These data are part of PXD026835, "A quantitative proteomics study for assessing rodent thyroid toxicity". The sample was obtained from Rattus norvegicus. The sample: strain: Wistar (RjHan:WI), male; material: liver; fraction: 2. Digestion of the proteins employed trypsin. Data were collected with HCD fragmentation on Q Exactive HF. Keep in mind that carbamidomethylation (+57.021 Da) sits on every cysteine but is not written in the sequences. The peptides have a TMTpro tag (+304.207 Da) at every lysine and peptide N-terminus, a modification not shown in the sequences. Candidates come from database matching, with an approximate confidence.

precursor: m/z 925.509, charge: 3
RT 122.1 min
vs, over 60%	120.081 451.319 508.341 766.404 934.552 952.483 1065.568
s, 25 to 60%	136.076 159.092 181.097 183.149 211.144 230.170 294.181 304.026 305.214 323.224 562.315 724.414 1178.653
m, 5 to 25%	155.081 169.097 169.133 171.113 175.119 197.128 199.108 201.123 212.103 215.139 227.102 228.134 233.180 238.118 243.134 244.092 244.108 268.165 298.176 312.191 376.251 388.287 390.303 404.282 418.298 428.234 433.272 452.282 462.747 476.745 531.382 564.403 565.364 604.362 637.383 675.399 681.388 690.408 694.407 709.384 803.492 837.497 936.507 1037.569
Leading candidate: QEFGWIIPTLMGYPLSEGK
Match confidence: high, 99%
Elemental formula: C118[13C]14H202N24[15N]4O34S | Intensity explained: 72% | Organism: Rattus norvegicus
Assignments: 120.081 = imm(F) | 136.076 = imm(Y) | 159.092 = imm(W) | 171.113 = internal-PT-CO | 181.097 = internal-PT-H2O | 183.149 = internal-IP-CO | 197.128 = internal-TL-H2O | 199.108 = internal-PT | 201.123 = internal-LS | 211.144 = internal-IP | 215.139 = internal-TL | 244.108 = internal-GW | 294.181 = internal-IPT-H2O | 298.176 = internal-PLS | 305.214 = cleaved tag | 312.191 = internal-IPT | 433.272 = b1 | 451.319 = y1 | 508.341 = y2 | 562.315 = b2 | 637.383 = y3 | 681.388 = a3 | 709.384 = b3 | 724.414 = y4 | 766.404 = b4 | 837.497 = y5 | 934.552 = y6 | 952.483 = b5 | 1037.569 = a6 | 1065.568 = b6 | 1178.653 = b7